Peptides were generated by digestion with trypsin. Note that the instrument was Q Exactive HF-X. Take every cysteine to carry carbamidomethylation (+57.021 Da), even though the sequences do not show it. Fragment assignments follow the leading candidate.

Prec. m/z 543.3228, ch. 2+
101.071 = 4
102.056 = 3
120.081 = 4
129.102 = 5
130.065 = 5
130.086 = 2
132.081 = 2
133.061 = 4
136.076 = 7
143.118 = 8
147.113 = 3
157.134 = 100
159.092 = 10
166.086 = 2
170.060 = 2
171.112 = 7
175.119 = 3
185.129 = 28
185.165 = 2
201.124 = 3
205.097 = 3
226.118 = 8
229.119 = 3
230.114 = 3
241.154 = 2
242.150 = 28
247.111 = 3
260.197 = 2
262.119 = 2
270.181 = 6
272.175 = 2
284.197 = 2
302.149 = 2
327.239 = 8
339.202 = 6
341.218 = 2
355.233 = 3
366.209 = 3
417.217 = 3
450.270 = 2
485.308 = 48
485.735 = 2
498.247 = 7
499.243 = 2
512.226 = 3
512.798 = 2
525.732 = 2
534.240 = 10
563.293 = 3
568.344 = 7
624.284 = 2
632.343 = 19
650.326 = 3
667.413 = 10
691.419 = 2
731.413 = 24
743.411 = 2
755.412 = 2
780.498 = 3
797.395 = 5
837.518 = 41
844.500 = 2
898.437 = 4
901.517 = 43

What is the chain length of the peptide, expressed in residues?
10 residues in total.

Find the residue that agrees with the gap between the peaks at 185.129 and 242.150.
A residue mass of 57.021, that of glycine (G), matches the observed gap of 57.021.

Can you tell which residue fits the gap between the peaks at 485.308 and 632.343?
With a residue mass of 147.035, methionine (M) with oxidation matches the gap of 147.035.

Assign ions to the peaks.
147.113 y1, 260.197 y2, 485.308 y4, 632.343 y5, 731.413 y6, 366.209 y6++, 844.500 y7, 901.517 y8, 185.129 b2, 242.150 b3, 355.233 b4, 129.102 y1-H2O, 130.086 y1-NH3, 568.344 y5-CH4SO, 667.413 y6-CH4SO, 780.498 y7-CH4SO, 837.518 y8-CH4SO, 157.134 a2, 327.239 a4, 143.118 internal-IG-CO, 171.112 internal-IG, 226.118 internal-PQ, 247.111 internal-VM[Oxidation], 270.181 internal-GLV, 284.197 internal-IGL, 339.202 internal-PQL, 417.217 internal-GLVM[Oxidation], 101.071 immonium Q

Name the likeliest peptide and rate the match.
AIGLVM[Oxidation]PQLK, 99%